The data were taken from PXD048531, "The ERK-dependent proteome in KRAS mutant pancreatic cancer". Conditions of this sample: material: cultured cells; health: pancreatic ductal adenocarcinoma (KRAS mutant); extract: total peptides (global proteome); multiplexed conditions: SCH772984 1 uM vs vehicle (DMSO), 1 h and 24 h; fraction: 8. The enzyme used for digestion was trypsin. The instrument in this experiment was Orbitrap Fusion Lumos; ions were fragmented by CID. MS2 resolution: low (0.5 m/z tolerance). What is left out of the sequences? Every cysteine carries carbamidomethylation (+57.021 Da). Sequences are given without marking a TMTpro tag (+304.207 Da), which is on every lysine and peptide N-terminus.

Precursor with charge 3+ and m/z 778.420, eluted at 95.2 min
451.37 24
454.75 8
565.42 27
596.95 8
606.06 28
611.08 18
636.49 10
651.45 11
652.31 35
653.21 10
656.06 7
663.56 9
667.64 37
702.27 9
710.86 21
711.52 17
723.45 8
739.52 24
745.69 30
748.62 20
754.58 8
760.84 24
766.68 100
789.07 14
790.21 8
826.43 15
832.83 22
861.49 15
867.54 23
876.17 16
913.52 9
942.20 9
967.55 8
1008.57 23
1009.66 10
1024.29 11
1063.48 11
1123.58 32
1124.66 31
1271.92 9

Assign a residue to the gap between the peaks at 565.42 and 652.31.
The spacing comes out at 86.89. That corresponds to serine (S), residue mass 87.03.

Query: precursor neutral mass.
Result 2332.238 Da; calc: (m/z − 1.00728) × 3.

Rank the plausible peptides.
ENSLLFDPLSSSSSNK
Confidence in the match: 99%

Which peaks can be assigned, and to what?
- 451.37: y(1)+
- 565.42: y(2)+
- 596.95: y(9)-H2O++
- 606.06: y(9)++
- 611.08: b(8)++
- 652.31: y(3)+
- 653.21: y(3)+ iso1
- 663.56: y(10)++
- 667.64: b(9)++
- 710.86: b(10)++
- 739.52: y(4)+
- 745.69: b(11)-H2O++
- 748.62: b(4)+
- 754.58: b(11)++
- 789.07: b(12)-H2O++
- 826.43: y(5)+
- 861.49: b(5)+
- 876.17: b(14)-H2O++
- 913.52: y(6)+
- 942.20: b(15)++
- 1008.57: b(6)+
- 1009.66: b(6)+ iso1
- 1123.58: b(7)+

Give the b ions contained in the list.
b4, b5, b6, b7, b8, b9, b10, b11 and b15.

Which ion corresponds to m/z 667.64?
What appears at m/z 667.64 is b(9)++, namely the first 9 residues (ENSLLFDPL), charge 2+.